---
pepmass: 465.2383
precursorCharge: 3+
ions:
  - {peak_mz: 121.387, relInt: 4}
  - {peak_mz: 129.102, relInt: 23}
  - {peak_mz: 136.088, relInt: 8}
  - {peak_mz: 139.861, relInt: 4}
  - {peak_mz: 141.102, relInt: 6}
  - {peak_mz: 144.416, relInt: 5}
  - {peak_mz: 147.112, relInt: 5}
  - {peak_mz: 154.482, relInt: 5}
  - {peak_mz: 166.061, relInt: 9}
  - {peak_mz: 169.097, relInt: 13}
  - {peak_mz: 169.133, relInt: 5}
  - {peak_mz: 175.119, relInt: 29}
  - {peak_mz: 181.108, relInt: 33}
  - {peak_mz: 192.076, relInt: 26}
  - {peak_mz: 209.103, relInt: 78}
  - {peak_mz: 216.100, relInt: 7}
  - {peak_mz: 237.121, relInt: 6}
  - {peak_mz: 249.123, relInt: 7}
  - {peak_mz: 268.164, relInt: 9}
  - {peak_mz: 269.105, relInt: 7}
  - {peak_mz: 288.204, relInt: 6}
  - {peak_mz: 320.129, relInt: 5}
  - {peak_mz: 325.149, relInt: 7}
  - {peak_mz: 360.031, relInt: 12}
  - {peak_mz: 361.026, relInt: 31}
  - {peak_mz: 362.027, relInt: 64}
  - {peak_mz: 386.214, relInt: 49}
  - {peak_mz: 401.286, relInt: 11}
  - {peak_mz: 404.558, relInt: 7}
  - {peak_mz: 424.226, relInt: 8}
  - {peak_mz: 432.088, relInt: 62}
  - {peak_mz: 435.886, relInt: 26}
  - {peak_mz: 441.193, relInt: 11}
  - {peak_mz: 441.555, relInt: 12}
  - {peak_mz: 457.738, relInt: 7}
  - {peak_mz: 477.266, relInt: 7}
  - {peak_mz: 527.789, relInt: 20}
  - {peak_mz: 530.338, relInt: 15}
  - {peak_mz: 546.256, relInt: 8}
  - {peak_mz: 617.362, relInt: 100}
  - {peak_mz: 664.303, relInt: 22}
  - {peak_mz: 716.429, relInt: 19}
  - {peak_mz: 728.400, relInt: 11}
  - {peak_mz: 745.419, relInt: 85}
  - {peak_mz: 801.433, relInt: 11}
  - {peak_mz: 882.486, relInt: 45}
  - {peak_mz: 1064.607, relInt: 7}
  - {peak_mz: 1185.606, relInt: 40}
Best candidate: AHMTAHQSELLR
Posterior probability: 99%
Molecular formula: C58H96N20O18S
Calculated mass: 1392.6932 Da
Error: -0.1 ppm
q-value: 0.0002
Order not shown by the fragments: A1-H2
Peak annotations: y1 (175.119) | a2 (181.108) | b2 (209.103) | int QS (216.100) | int HM (269.105) | y2 (288.204) | b6++ (325.149) | y3 (401.286) | b4 (441.193) | y8++ (477.266) | y9++ (527.789) | y4 (530.338) | y5 (617.362) | y6-NH3 (728.400) | y6 (745.419) | y7 (882.486) | y10 (1185.606)

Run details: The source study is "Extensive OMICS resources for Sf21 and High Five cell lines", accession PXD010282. Organisms in this study: Spodoptera frugiperda and Trichoplusia ni. Peptides were produced with trypsin as the protease. Note that fragments of known charge are reported as if singly charged.